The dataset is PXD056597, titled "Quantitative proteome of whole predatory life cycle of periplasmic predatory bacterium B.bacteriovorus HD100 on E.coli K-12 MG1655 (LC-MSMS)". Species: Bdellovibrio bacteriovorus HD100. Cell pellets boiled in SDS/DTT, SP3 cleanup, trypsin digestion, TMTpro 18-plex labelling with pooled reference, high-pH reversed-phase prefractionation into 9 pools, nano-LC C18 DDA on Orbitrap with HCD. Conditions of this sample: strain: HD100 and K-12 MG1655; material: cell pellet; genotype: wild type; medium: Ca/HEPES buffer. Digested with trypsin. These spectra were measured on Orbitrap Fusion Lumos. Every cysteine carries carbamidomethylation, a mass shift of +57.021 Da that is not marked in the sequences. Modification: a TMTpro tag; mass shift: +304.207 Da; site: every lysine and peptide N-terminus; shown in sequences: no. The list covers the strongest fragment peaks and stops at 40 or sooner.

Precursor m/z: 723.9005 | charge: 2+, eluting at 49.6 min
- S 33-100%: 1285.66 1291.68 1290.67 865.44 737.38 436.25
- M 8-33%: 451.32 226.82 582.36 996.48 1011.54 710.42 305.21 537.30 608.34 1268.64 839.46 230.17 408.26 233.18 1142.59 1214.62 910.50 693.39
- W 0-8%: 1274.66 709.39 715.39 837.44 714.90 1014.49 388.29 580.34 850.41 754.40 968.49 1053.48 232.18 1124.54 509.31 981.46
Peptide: MTAEQMK, high
Modifications: only the fixed ones
Formula: C49[13C]14H109N11[15N]4O18S2
Error: -0.2 ppm
Share of listed intensity explained: 54%
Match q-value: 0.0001
Protein's organism: Bdellovibrio bacteriovorus
Residues whose order the peaks leave open: none
Fragment assignments:
865.44 b5
737.38 b4
436.25 b1
451.32 y1
582.36 y2
996.48 b6
1011.54 y6
710.42 y3
305.21 cleaved tag
537.30 b2
608.34 b3
839.46 y4
408.26 a1
910.50 y5
693.39 y3-NH3
709.39 a4
715.39 precursor-NH3++
837.44 a5
714.90 precursor-H2O++
580.34 a3
968.49 a6
509.31 a2